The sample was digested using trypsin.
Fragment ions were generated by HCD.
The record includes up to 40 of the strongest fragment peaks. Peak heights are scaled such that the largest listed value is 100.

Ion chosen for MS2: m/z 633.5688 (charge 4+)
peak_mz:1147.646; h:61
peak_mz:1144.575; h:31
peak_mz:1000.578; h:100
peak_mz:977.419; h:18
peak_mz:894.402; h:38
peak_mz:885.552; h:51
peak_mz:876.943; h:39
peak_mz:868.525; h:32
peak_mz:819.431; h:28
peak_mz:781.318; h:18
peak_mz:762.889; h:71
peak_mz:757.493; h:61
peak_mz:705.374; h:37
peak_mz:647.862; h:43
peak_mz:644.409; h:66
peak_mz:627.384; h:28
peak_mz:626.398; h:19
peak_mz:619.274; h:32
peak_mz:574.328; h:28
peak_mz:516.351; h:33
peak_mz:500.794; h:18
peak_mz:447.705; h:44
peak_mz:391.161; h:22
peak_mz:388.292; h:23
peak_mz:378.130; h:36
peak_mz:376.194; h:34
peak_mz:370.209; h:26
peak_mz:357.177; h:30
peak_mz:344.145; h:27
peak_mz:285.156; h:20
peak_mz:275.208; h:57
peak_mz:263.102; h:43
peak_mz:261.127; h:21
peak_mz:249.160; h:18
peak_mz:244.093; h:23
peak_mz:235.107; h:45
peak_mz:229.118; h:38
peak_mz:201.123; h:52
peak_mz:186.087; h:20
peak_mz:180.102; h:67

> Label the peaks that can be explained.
[(201.12, "DL-CO internal"), (229.12, "DL internal"), (235.11, "FD-CO internal"), (244.09, "NE internal"), (261.13, "b2"), (263.10, "FD internal"), (275.21, "y2"), (344.15, "DLD internal"), (357.18, "DQL internal"), (370.21, "QLQ internal"), (378.13, "DDF internal"), (388.29, "y3"), (391.16, "NEF internal"), (447.71, "b7++"), (500.79, "y8++"), (516.35, "y4"), (574.33, "y9++"), (619.27, "b10++"), (627.38, "y5-NH3"), (644.41, "y5"), (647.86, "y10++"), (705.37, "y11++"), (757.49, "y6"), (762.89, "y12++"), (819.43, "y13++"), (868.53, "y7-NH3"), (876.94, "y14++"), (885.55, "y7"), (894.40, "b7"), (1000.58, "y8"), (1147.65, "y9")]

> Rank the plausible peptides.
1. LM(ox)KNEFDLDDFFDQLQQLKK, almost certain, 99%

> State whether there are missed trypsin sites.
The enzyme failed to cut after K3 and K19, giving a count of 2.